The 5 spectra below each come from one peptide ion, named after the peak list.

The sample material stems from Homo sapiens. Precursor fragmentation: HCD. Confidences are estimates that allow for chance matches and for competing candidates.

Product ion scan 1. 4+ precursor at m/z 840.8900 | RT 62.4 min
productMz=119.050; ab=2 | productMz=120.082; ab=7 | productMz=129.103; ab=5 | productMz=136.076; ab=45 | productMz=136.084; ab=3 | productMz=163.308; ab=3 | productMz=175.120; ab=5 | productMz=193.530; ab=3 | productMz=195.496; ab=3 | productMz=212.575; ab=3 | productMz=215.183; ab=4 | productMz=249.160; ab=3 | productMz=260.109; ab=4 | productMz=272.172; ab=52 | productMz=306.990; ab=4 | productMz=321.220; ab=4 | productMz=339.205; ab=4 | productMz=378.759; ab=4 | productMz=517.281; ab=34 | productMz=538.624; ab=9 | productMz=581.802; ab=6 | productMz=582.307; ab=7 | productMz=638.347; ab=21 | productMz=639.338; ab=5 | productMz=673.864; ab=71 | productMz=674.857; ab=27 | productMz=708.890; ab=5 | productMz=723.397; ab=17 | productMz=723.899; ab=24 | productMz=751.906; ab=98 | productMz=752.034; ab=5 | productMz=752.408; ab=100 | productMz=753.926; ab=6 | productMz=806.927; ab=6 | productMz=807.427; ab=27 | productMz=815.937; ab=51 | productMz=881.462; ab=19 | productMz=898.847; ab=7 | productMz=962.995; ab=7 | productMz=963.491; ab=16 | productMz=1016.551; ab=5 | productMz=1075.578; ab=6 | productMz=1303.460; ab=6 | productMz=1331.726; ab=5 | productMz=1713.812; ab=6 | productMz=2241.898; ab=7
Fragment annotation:
175.12: y1 +R
272.17: y2 +P
517.28: y8(2+)
581.80: y9(2+) +E
638.35: y10(2+) +L
673.86: y11(2+) +A
723.40: y12(2+) +V
751.91: y13(2+) +G
815.94: y14(2+) +Q
881.46: y15(2+) +M
963.00: y16(2+) +Y
806.93: y14-H2O(2+)
807.43: y14-NH3(2+)
260.11: internal-MQ
120.08: immonium F
136.08: immonium Y
582.31: y9(2+) iso1
723.90: y12(2+) iso1
752.41: y13(2+) iso1
963.49: y16(2+) iso1
Putative peptide: YC[+57.0215]TFQNGLC[+57.0215]YEYMQGVALEPEHIREPR, high
Cleavages seen: 11 of 26
Protein match: Ethanolamine kinase 2 (ETNK2, Q9NVF9)

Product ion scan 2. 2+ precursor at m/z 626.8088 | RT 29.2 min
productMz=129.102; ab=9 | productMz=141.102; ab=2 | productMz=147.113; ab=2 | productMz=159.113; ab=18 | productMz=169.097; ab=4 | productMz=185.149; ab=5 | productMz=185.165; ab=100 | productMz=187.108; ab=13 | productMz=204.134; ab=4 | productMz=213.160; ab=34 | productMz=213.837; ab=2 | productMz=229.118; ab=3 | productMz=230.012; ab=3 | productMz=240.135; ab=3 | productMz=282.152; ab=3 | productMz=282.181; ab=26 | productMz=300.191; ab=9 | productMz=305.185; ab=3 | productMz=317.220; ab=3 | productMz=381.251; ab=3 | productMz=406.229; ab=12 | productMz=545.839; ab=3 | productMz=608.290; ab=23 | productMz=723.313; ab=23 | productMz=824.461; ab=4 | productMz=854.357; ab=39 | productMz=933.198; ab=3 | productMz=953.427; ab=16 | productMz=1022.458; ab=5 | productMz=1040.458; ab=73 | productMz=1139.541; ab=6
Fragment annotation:
147.11: y1 +K
204.13: y2 +G
305.19: y3 +T
406.23: y4 +T
608.29: y6 +SD
723.31: y7 +D
854.36: y8 +M
953.43: y9 +V
1040.46: y10 +S
1139.54: y11 +V
213.16: b2 +IV
300.19: b3 +S
129.10: y1-H2O
187.11: y2-NH3
1022.46: y10-H2O
282.18: b3-H2O
381.25: b4-H2O
185.17: a2
Putative peptide: IVSVMDSDTTGK, very high
Cleavages seen: 10 of 11
Protein match: Calpain small subunit 2 (CAPNS2, Q96L46)

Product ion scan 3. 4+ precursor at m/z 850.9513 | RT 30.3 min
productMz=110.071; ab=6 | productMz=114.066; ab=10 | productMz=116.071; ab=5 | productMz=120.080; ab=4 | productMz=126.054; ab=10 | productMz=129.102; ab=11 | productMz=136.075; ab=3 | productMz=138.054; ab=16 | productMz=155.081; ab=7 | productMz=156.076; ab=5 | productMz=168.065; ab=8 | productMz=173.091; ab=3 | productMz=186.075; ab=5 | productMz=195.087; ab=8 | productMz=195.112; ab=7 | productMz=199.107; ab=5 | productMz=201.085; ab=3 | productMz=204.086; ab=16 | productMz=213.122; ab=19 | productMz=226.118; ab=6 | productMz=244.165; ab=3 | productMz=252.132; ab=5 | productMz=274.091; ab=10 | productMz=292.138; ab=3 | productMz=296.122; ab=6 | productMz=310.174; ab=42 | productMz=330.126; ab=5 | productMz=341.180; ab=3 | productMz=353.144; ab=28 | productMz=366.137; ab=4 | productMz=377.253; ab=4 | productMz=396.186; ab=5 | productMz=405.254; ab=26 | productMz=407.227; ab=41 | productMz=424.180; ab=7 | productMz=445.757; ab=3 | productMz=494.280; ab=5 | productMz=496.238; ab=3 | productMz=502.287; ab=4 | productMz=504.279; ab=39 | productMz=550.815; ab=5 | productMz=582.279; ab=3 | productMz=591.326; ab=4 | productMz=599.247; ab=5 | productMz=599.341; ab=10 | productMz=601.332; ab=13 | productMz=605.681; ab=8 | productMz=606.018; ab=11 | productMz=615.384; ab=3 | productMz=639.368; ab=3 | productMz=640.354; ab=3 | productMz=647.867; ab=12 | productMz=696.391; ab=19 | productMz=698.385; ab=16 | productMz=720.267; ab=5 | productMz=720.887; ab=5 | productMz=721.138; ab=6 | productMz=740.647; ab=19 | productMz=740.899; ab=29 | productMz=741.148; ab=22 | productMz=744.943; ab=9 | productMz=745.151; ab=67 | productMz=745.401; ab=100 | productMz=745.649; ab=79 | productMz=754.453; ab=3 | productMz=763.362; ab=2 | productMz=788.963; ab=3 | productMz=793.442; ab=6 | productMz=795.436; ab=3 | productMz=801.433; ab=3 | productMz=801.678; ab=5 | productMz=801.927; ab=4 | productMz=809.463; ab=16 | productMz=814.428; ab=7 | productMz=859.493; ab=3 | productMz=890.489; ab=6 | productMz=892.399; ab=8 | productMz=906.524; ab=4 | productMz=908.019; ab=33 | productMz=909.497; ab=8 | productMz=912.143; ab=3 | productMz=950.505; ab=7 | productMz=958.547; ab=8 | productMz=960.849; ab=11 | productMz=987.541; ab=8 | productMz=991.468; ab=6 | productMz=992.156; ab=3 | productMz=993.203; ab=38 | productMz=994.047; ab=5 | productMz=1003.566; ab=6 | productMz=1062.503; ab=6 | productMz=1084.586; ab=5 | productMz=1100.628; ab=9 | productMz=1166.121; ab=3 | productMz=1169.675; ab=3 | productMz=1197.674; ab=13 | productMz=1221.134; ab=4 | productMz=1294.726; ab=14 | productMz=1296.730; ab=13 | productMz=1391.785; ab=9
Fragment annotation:
244.17: y2 +PK
754.45: y6
859.49: y16(2+)
908.02: y17(2+) +P
605.68: y17(3+)
958.55: y18(2+) +T
639.37: y18(3+)
909.50: y26(3+)
960.85: y28(3+) +PG
993.20: y29(3+) +P
801.43: y32(4+) +PGA
296.12: b3 +[-17.0265]-QSP
353.14: b4 +G
424.18: b5 +A
129.10: y1-H2O
1221.13: y23-H2O(2+)
396.19: a5
120.08: immonium F
606.02: y17(3+) iso1
801.68: y32(4+) iso1
801.93: y32(4+) iso2
Putative peptide: [-17.0265]-QSPGAPPGPGLEDEVATPAAPRPGFPAVPREKPK, high
Cleavages seen: 11 of 33
Protein match: Perilipin-1 (PLIN1, O60240)

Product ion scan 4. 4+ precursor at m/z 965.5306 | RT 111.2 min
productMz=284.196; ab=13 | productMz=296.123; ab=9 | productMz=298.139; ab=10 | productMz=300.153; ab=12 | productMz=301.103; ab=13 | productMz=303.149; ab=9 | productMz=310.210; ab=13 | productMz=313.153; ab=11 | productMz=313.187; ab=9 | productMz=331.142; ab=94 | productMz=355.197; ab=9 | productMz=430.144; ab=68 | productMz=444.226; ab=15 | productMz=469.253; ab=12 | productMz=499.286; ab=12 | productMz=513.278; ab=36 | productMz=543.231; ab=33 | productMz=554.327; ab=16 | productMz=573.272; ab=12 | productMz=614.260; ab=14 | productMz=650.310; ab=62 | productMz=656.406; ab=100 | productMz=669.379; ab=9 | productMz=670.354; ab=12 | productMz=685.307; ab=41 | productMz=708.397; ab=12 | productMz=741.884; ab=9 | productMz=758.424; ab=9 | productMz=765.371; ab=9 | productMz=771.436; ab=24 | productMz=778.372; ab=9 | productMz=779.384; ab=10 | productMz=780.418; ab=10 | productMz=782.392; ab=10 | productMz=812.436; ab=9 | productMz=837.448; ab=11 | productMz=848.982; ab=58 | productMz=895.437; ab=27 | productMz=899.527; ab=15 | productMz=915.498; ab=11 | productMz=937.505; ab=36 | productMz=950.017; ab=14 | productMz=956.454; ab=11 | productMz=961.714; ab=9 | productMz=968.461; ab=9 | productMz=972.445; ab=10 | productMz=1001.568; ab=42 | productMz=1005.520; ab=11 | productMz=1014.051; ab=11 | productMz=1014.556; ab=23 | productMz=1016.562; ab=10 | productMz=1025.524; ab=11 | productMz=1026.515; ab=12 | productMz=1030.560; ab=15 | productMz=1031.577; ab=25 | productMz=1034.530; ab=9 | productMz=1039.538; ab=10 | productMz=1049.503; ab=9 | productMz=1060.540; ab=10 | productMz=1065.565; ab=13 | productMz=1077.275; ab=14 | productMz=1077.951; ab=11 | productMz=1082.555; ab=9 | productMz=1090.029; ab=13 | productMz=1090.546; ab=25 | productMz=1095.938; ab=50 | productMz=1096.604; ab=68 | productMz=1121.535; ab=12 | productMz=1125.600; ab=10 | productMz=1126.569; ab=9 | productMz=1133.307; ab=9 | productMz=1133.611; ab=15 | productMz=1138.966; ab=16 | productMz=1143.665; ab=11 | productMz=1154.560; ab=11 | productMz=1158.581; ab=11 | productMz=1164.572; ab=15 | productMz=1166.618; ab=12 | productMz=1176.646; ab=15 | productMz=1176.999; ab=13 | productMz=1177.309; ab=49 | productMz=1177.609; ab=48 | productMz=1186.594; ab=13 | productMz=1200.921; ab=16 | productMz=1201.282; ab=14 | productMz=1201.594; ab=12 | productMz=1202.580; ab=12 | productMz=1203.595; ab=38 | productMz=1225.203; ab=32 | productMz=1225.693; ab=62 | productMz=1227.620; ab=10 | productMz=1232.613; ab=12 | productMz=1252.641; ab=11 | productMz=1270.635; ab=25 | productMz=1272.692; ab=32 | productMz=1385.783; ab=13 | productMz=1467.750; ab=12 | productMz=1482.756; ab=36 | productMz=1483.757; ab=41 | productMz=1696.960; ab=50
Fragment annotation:
656.41: y6
771.44: y7 +D
899.53: y8 +K
1030.56: y9 +M
1143.67: y10 +L
1272.69: y11 +E
1385.78: y12 +I
1696.96: y15 +PTL
848.98: y15(2+)
950.02: y17(2+) +AM
1014.05: y18(2+) +Q
1225.20: y22(2+)
1001.57: y27(3+)
1095.94: y30(3+) +GPE
1138.97: y31(3+) +E
1176.65: y32(3+) +L
331.14: b3 +GC[+57.0215]I
444.23: b4 +L
573.27: b5 +E
303.15: a3
300.15: internal-LEG
310.21: internal-PLV
313.19: internal-IQA
554.33: internal-PSQLK
1014.56: y18(2+) iso1
1225.69: y22(2+) iso1
Putative peptide: GC[+57.0215]ILEGPEPSQLKPLVIQAMPTLIELMKDPSVVVR selected as M+1, high
Cleavages seen: 15 of 34
Protein match: Importin subunit beta-1 (KPNB1, Q14974)

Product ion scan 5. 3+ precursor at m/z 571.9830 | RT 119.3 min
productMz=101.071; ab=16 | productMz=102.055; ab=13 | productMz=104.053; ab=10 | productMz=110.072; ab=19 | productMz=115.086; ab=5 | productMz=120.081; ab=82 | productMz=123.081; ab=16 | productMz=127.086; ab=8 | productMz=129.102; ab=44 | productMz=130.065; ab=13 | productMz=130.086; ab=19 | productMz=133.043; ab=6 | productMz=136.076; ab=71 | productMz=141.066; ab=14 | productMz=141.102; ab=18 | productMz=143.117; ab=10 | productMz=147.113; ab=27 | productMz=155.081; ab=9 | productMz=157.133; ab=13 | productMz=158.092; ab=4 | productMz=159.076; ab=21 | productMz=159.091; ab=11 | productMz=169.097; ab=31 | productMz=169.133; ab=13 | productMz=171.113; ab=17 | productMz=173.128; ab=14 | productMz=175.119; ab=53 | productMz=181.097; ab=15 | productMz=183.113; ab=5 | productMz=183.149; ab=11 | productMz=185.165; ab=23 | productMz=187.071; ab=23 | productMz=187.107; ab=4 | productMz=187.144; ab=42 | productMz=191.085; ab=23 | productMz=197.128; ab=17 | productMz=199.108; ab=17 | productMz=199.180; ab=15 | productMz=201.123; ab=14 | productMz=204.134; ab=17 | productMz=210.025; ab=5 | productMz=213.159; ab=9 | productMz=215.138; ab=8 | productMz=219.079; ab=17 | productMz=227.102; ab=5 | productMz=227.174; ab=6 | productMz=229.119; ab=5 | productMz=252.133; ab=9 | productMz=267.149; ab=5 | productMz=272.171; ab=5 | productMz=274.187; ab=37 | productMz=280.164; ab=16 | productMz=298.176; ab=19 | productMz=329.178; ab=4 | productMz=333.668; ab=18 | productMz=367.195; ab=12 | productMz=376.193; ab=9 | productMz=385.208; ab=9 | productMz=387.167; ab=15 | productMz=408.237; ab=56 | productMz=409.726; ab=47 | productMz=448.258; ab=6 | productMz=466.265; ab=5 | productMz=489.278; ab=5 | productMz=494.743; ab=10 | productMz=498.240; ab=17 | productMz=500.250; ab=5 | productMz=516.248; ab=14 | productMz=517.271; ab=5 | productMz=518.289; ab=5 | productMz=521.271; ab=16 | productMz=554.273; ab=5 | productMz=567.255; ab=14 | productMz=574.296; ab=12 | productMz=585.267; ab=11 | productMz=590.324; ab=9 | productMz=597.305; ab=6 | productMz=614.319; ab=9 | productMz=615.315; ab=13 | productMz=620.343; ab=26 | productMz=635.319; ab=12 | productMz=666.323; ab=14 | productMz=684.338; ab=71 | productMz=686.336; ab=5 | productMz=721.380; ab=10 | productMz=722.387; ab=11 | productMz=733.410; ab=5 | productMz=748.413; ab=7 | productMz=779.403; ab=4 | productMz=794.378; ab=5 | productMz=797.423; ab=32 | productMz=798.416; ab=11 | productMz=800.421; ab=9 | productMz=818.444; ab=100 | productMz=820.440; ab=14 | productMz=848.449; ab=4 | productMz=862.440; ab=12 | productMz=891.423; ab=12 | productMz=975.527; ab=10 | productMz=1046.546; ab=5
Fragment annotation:
147.11: y1 +K
204.13: y2 +G
521.27: y5 +SMV
620.34: y6 +V
818.44: y8 +PT
409.73: y8(2+)
219.08: b2 +M[+15.9949]A
387.17: b4 +PA
585.27: b6 +PT
684.34: b7 +V
797.42: b8 +L
129.10: y1-H2O
130.09: y1-NH3
187.11: y2-NH3
252.13: y5-H2O(2+)
155.08: b2-CH4SO
567.26: b6-H2O
666.32: b7-H2O
779.40: b8-H2O
975.53: b10-H2O
191.09: a2
280.16: internal-PTV-H2O
298.18: internal-PTV
367.20: internal-PAPT
385.21: internal-PTVS
466.27: internal-PAPTV
516.25: internal-PTVSM
615.32: internal-PTVSMV
104.05: immonium M
Putative peptide: M[+15.9949]APAPTVLVPTVSMVGK, very high
Cleavages seen: 10 of 16
Protein match: RNA-binding protein 25 (RBM25, P49756)